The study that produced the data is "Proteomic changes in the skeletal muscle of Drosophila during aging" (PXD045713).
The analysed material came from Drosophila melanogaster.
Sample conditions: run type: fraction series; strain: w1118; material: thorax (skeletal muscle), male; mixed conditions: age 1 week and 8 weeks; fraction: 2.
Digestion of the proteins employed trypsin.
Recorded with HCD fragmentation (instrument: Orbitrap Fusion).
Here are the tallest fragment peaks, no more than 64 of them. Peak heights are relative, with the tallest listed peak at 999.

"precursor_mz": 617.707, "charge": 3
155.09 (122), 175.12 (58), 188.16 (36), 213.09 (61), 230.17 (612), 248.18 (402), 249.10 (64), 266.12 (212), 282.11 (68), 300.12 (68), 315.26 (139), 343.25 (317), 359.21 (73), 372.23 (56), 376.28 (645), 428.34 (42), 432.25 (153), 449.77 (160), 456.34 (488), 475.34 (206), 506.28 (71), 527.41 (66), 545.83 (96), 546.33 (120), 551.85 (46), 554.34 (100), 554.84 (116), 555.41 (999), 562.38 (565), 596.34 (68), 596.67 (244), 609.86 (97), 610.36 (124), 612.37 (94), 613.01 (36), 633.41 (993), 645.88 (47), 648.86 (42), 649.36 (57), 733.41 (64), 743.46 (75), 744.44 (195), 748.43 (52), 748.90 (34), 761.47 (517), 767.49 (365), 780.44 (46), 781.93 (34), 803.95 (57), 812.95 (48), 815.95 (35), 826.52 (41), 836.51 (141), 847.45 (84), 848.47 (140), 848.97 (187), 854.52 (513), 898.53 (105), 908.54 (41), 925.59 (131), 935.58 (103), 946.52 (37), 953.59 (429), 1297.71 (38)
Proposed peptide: [+229.1629]-IIVPDSVHQASVK[+229.1629] (prob. 99%)
PTMs: a TMT 6/10/11-plex tag on the N-terminus and a TMT 6/10/11-plex tag on K13
Elemental formula: C78[13C]8H145N19[15N]2O23
Monoisotopic mass: 1850.1031 Da
Bond coverage: 11 of 12
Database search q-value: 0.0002
Protein match: Endonuclease G inhibitor, isoform A (EndoGI, Q9V3V9)
Location: 234-246
Species: Drosophila melanogaster
Precursor neutral mass: 1850.099 Da
Stretches of unproven order: P4-D5
What each peak is:
155.09 (122) [?], 175.12 (58) [?], 188.16 (36) [?], 213.09 (61) [internal-PD], 230.17 (612) [intact tag], 248.18 (402) [?], 249.10 (64) [?], 266.12 (212) [internal-HQ], 282.11 (68) [internal-PDS-H2O], 300.12 (68) [internal-PDS], 315.26 (139) [a1], 343.25 (317) [b1], 359.21 (73) [?], 372.23 (56) [y5-H2O++], 376.28 (645) [y1], 428.34 (42) [a2], 432.25 (153) [?], 449.77 (160) [y6++], 456.34 (488) [b2], 475.34 (206) [y2], 506.28 (71) [?], 527.41 (66) [a3], 545.83 (96) [b8++], 546.33 (120) [b8++ isotope], 551.85 (46) [?], 554.34 (100) [?], 554.84 (116) [?], 555.41 (999) [b3], 562.38 (565) [y3], 596.34 (68) [?], 596.67 (244) [?], 609.86 (97) [b9++], 610.36 (124) [b9++ isotope], 612.37 (94) [?], 613.01 (36) [?], 633.41 (993) [y4], 645.88 (47) [?], 648.86 (42) [y10++], 649.36 (57) [y10++ isotope], 733.41 (64) [?], 743.46 (75) [y5-H2O], 744.44 (195) [y5-NH3], 748.43 (52) [?], 748.90 (34) [?], 761.47 (517) [y5], 767.49 (365) [b5], 780.44 (46) [?], 781.93 (34) [?], 803.95 (57) [?], 812.95 (48) [?], 815.95 (35) [?], 826.52 (41) [a6], 836.51 (141) [b6-H2O], 847.45 (84) [?], 848.47 (140) [?], 848.97 (187) [?], 854.52 (513) [b6], 898.53 (105) [y6], 908.54 (41) [?], 925.59 (131) [a7], 935.58 (103) [b7-H2O], 946.52 (37) [?], 953.59 (429) [b7], 1297.71 (38) [?]